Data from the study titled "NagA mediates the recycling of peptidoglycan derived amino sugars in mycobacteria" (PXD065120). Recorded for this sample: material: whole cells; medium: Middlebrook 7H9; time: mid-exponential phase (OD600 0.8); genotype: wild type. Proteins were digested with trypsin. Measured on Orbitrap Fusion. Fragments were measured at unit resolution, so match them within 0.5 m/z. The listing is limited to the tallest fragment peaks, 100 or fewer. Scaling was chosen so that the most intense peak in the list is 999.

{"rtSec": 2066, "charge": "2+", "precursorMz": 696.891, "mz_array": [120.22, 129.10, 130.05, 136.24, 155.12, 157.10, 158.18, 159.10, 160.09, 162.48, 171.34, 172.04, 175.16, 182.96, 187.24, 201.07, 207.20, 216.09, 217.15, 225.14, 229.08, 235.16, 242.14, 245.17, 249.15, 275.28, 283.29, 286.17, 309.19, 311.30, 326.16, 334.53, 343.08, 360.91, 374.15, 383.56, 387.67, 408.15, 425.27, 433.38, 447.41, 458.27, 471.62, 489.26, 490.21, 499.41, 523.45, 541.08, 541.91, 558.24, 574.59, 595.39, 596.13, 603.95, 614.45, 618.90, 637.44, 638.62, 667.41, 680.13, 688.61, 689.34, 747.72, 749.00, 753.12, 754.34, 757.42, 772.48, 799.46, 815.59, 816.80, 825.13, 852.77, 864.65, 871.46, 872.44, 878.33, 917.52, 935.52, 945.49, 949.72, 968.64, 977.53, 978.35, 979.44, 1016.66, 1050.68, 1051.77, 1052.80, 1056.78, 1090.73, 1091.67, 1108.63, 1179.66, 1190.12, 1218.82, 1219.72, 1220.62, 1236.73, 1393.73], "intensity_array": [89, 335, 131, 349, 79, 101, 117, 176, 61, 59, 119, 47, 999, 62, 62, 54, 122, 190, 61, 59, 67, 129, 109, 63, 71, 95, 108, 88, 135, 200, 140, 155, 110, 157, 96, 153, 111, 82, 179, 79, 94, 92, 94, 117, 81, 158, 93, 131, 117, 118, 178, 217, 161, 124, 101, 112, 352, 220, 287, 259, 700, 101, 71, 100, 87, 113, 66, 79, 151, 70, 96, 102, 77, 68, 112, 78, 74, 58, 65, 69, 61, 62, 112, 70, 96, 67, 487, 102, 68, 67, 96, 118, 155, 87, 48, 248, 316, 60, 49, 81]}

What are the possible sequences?
WRDYSAVVIKR
Confidence in the match: 99%
Close rivals: none

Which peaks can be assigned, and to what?
136.24 imm Y
157.10 y1-H2O
158.18 y1-NH3
175.16 y1
286.17 y2-NH3
326.16 b2-NH3
343.08 b2
458.27 b3
603.95 y10++
614.45 y5
772.48 y7
878.33 b7
917.52 y8-H2O
935.52 y8
977.53 b8
978.35 b8 13C
1050.68 y9
1051.77 y9 13C
1090.73 b9
1218.82 b10

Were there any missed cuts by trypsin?
2, located after R2 and K10.

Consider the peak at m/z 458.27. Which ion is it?
The signal at m/z 458.27 corresponds to b3, namely the first 3 residues (WRD), charge 1+.

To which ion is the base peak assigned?
The ion observed at m/z 175.16 is y1. It represents the last residue (R), charge 1+.